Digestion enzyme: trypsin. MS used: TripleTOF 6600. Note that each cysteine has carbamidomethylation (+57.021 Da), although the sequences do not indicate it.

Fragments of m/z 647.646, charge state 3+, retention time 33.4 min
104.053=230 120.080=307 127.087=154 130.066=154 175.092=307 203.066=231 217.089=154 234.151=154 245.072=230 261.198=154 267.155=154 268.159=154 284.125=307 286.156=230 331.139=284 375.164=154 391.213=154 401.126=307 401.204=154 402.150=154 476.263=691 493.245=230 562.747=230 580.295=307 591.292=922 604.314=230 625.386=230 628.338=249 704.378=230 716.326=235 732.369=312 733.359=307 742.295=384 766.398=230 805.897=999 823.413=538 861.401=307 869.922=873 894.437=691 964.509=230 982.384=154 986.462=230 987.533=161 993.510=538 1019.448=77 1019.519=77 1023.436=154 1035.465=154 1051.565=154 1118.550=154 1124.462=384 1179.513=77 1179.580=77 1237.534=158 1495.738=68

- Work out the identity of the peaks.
  y4: 476.26
y5: 591.29
y6: 704.38
y8: 964.51
y13: 1495.74
y14++: 805.90
y15++: 869.92
b3: 331.14
b10: 1124.46
b10++: 562.75
b11: 1237.53
y15-NH3++: 861.40
a2: 175.09
int. DS: 203.07
imm. M: 104.05
imm. F: 120.08

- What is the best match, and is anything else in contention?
  AMQDSSNDKFLIDGFPR
Match confidence: high, 99%
Also possible: -

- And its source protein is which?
  adenylate kinase (CEY00_Acc16159, A0A2R6QPU1), residues 93 to 109.

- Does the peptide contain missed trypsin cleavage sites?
  1 in total, after K9.